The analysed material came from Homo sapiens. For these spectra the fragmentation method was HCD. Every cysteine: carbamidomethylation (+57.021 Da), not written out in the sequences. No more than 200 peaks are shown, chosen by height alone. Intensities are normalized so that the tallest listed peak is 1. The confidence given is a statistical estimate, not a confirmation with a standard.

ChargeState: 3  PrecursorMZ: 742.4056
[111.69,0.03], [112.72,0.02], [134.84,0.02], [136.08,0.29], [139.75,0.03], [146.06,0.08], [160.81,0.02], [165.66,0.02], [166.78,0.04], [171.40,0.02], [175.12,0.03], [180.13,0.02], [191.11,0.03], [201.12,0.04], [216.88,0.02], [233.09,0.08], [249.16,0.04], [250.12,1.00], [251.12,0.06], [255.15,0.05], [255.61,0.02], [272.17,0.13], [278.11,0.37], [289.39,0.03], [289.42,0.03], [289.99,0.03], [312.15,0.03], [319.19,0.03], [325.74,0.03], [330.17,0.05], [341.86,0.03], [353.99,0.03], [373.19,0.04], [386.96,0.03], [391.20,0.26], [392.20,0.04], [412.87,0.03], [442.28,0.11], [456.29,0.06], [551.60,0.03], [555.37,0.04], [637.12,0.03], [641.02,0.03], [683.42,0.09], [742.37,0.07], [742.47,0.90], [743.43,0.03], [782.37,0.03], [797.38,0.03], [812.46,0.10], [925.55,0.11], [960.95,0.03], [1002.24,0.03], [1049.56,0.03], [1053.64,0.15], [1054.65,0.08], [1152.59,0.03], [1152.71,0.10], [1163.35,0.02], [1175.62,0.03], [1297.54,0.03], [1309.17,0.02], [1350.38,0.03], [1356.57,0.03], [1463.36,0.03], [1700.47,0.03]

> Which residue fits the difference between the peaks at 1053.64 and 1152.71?
The gap amounts to 99.07; the matching residue is valine (V) at residue mass 99.07.

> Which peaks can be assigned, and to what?
175.12 (y1), 272.17 (y2), 442.28 (y4), 555.37 (y5), 683.42 (y6), 812.46 (y7), 925.55 (y8), 1053.64 (y9), 1152.71 (y10), 278.11 (b2), 391.20 (b3), 255.15 (y2-NH3), 373.19 (b3-H2O), 250.12 (a2), 201.12 (internal LS), 312.15 (internal LSE-H2O), 330.17 (internal LSE), 136.08 (immonium Y), 251.12 (a2 M+1), 392.20 (b3 M+1), 1054.65 (y9 M+1)

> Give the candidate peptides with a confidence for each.
NYLSELSEHVKLEQLGIPR
Confidence: 99%

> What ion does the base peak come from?
What appears at m/z 250.12 is a2, namely the first 2 residues (NY), charge 1+, minus CO.

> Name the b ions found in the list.
b2 and b3.